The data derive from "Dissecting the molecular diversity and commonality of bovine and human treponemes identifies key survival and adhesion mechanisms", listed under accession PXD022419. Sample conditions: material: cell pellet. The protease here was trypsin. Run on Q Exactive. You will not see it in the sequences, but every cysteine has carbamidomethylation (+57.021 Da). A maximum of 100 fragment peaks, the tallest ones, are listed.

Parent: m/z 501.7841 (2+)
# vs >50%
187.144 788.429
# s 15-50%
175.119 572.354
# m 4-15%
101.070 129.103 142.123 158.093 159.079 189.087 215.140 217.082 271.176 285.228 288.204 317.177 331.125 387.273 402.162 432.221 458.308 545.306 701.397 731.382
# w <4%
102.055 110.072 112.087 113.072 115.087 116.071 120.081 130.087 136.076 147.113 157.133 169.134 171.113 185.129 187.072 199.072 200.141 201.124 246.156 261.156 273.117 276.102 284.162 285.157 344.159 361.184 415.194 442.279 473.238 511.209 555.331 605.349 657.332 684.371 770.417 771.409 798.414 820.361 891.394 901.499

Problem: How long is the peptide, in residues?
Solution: 9 residues.

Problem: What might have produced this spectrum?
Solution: TLSENAVLR
Estimated confidence: 0.99
Runners-up: none

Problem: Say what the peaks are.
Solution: 175.119 -> y1; 288.204 -> y2; 387.273 -> y3; 458.308 -> y4; 572.354 -> y5; 701.397 -> y6; 788.429 -> y7; 215.140 -> b2; 158.093 -> y1-NH3; 271.176 -> y2-NH3; 555.331 -> y5-NH3; 684.371 -> y6-NH3; 770.417 -> y7-H2O; 771.409 -> y7-NH3; 284.162 -> b3-H2O; 187.144 -> a2; 171.113 -> int. AV; 189.087 -> int. SE-CO; 199.072 -> int. SE-H2O; 201.124 -> int. LS; 217.082 -> int. SE; 285.157 -> int. NAV; 331.125 -> int. SEN; 402.162 -> int. SENA; 102.055 -> E immonium; 112.087 -> R-NH3 immonium

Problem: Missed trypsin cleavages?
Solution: Missed cleavages: none.